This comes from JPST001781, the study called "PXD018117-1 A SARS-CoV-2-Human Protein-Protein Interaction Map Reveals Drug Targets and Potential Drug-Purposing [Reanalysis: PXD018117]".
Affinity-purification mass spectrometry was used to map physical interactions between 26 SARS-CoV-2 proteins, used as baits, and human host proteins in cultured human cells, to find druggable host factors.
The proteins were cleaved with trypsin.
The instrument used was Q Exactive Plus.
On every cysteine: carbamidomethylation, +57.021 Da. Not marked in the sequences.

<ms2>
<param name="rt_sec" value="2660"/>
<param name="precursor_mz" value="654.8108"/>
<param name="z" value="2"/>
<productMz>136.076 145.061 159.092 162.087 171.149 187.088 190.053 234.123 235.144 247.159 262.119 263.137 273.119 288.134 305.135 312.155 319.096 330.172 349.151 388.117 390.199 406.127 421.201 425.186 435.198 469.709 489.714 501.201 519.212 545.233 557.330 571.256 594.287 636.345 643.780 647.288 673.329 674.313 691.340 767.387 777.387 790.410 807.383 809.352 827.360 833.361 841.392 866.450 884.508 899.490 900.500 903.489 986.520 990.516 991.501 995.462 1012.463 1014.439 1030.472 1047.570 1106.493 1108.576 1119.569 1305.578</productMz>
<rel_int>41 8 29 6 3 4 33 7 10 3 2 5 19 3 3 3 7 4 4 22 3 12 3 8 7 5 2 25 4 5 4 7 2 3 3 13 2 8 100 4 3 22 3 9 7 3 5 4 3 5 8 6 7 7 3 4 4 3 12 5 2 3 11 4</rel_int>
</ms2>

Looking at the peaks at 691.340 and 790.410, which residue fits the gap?
Peak-to-peak difference 99.070; matches valine (V), residue mass 99.068.

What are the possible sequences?
  (ac)-M(ox)ESLVPGFNEK, probability 0.99

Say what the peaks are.
691.340 = y6, 190.053 = b1, 501.201 = b4-H2O, 790.410 = y7, 388.117 = b3-H2O, 406.127 = b3, 1119.569 = y10, 674.313 = y6-NH3, 234.123 = int. FN-CO, 990.516 = y9, 319.096 = b2, 903.489 = y8, 545.233 = int. PGFNE, 519.212 = b4, 390.199 = y3, 262.119 = int. FN, 673.329 = y6-H2O, 594.287 = y5

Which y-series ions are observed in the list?
y3, y5, y6, y7, y8, y9 and y10.

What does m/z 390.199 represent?
m/z 390.199, ion y3, the last 3 residues (NEK), charge 1+.